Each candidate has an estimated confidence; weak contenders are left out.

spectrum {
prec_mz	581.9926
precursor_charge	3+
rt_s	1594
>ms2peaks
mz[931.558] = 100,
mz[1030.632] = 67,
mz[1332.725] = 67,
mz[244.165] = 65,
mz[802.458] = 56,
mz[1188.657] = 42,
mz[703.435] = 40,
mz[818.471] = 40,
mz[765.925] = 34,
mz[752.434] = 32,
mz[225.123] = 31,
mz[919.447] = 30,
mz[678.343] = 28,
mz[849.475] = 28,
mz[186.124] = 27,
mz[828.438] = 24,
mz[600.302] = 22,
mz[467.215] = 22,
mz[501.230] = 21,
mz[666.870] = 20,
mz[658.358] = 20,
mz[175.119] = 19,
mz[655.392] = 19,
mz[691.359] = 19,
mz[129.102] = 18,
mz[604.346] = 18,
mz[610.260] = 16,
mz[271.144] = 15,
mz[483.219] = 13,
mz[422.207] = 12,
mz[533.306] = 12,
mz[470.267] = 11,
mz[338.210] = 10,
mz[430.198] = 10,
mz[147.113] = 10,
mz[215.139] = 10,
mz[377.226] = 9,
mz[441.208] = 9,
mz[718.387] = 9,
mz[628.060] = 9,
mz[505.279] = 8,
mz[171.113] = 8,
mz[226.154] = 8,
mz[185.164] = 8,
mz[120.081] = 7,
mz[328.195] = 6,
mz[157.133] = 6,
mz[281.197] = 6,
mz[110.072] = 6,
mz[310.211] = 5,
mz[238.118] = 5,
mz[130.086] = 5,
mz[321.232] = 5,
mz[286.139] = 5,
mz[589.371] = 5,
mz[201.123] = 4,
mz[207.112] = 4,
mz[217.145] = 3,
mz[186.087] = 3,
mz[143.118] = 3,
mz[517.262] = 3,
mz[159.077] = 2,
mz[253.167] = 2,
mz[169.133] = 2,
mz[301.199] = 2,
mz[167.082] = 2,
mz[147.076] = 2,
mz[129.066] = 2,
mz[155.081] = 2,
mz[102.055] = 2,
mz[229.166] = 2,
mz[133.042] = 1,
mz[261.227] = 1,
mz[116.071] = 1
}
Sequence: NVPTGSSAVIDSTVLRK [90%]
Modified residues: none; Calculated monoisotopic mass: 1742.9527 Da; Bond coverage: 7 of 16; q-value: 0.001
Interpreted peaks: y1 at 147.113, y6 at 703.435, y7 at 818.471, y8 at 931.558, y9 at 1030.632, y13 at 1332.725, y13^2+ at 666.870, y15^2+ at 765.925, y1-H2O at 129.102, y1-NH3 at 130.086, y13-NH3^2+ at 658.358, a2 at 186.124, PTGSSA internal at 501.230

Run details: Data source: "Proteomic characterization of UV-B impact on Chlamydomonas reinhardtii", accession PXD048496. The sample was prepared from Chlamydomonas reinhardtii. The sample: material: cells, membrane-enriched pellet; treatment: UV-B; time: 16 h; medium: High Salt Medium. Proteins were subjected to digestion with trypsin. The instrument in this experiment was Q Exactive HF.